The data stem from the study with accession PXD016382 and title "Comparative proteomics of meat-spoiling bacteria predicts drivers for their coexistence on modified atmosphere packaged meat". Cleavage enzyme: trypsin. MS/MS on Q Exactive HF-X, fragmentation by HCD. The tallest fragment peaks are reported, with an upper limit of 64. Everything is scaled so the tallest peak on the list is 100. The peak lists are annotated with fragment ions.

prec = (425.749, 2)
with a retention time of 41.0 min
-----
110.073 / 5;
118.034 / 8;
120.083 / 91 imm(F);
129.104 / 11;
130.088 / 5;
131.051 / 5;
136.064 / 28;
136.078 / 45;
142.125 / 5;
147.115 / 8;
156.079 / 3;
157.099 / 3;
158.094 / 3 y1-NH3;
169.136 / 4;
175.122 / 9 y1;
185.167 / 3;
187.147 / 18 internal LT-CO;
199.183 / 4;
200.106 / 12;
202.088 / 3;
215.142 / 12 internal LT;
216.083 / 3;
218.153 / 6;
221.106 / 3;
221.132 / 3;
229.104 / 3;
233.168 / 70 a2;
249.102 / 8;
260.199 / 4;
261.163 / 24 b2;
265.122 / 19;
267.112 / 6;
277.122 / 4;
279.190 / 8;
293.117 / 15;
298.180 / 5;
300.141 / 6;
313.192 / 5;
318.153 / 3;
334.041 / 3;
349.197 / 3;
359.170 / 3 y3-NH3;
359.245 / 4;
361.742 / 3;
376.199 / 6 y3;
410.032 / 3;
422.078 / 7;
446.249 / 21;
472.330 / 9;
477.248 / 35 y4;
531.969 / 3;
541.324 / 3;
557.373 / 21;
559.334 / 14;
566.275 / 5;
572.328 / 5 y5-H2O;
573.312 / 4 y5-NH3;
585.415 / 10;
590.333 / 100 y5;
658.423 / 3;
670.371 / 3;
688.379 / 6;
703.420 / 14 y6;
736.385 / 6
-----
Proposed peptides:
- FLLTNSR [high, 95%]
PTMs: none; Chemical formula: C38H63N11O11; Calculated monoisotopic mass: 849.4709 Da; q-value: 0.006; Order taken from the database: N5-S6
Apparently also in the isolation window: YELPMAK [z=2] - y1 147.12, y2 218.15, b2 293.12, y3 349.20, y4 446.25, y5 559.33, y6 688.38